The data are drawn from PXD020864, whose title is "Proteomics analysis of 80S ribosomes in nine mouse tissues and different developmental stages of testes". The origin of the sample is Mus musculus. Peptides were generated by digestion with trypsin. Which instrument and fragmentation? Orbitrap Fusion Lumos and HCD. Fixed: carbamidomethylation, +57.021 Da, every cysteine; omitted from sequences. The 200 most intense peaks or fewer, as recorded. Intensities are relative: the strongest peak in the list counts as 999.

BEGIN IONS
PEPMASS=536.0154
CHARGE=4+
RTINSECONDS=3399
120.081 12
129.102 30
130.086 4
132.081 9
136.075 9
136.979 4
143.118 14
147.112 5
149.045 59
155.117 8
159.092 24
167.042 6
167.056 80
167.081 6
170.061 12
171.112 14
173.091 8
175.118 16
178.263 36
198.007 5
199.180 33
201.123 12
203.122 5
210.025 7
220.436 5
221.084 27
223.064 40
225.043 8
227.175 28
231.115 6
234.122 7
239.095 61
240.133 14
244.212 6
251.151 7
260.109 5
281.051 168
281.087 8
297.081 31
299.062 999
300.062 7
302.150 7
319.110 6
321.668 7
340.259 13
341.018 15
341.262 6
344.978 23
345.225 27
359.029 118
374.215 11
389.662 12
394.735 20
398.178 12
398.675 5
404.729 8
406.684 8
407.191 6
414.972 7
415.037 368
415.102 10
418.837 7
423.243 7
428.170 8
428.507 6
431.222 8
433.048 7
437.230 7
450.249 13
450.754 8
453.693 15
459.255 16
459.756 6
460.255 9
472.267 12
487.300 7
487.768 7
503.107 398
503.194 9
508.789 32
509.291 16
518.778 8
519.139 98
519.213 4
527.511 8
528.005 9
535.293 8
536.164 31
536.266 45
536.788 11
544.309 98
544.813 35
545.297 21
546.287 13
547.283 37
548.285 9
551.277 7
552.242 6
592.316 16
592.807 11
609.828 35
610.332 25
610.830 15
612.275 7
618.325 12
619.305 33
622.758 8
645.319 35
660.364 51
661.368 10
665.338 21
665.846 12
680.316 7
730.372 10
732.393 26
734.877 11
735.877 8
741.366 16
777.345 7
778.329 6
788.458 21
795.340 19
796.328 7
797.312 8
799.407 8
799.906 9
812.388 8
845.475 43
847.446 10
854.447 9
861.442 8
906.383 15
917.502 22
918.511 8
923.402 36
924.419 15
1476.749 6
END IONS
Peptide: WLHNEDQMAVEKLSDGIR
Probability correct: 99%
Chemical formula: C92H145N27O30S; Error: -2.2 ppm; Intensity explained: 17%; Backbone bonds with an ion: 13 of 17; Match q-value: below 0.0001; Protein: Transaldolase (Taldo1, Q93092); Location: 296-313; Protein's organism: Mus musculus; Measured neutral mass: 2140.032 Da
Annotated peaks: 544.31 = y10++, 660.36 = y6, 547.28 = y5, 923.40 = b7, 609.83 = y11++, 544.81 = y10++ iso1, 508.79 = y9++, 345.23 = y3, 610.33 = y11++ iso1, 159.09 = immonium W, 917.50 = y8, 665.34 = y12-NH3++, 788.46 = y7, 394.74 = y7++, 795.34 = b6, 509.29 = y9++ iso1, 459.26 = y8++, 175.12 = y1, 453.69 = b7-NH3++, 906.38 = b7-NH3, 610.83 = y11++ iso2, 450.25 = y8-H2O++, 389.66 = b6-NH3++, 398.18 = b6++, 661.37 = y6 iso1, 548.29 = y5 iso1, 450.75 = y8-H2O++ iso1, 918.51 = y8 iso1, 437.23 = b3, 551.28 = b4, 680.32 = b5, 459.76 = y8++ iso1, 398.68 = b6++ iso1, 519.21 = b8-NH3++